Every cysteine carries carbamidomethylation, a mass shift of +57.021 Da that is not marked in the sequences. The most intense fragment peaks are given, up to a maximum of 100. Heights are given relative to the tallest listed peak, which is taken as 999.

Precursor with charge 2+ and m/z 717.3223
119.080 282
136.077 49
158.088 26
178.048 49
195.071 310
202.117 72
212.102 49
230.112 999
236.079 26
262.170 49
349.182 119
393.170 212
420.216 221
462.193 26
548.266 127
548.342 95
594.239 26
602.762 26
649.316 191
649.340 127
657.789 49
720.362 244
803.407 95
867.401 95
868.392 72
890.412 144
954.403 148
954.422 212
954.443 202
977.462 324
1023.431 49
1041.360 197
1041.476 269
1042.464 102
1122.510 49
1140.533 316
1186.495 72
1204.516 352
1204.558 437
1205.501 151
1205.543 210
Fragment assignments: y3 349.18, y4 420.22, y5 548.27, y6 649.32, y7 720.36, y8 867.40, y9 954.42, y10 1041.48, y11 1204.52, y11^2+ 602.76, b2 230.11, b3 393.17, y1-NH3 158.09, y10-CH4SO 977.46, y10-H2O 1023.43, y11-CH4SO 1140.53, y11-H2O 1186.50, y11-NH3^2+ 594.24, y12-H2O^2+ 657.79, b2-H2O 212.10, b4-H2O 462.19, a2 202.12, immonium Y 136.08, y8 M+1 868.39, y10 M+1 1042.46, y11 M+1 1205.50
Top candidate: TQYSSM[Oxidation]ATQASSR (99%)
Modifications: oxidation on M6
Elemental formula: C56H92N18O24S
Bonds covered: 9 of 12
Measured neutral mass: 1432.630 Da

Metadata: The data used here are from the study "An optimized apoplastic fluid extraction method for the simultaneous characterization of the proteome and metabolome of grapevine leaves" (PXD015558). Sample: Vitis vinifera. The study optimises a vacuum-infiltration-centrifugation method to extract apoplastic fluid from grapevine leaves for simultaneous proteome and metabolome profiling. Two cultivars, Trincadeira and Regent, were sampled from clonal plants. Proteins were fractionated by 1D gel and digested in-gel. The protease used was trypsin. Source instrument: TripleTOF 6600.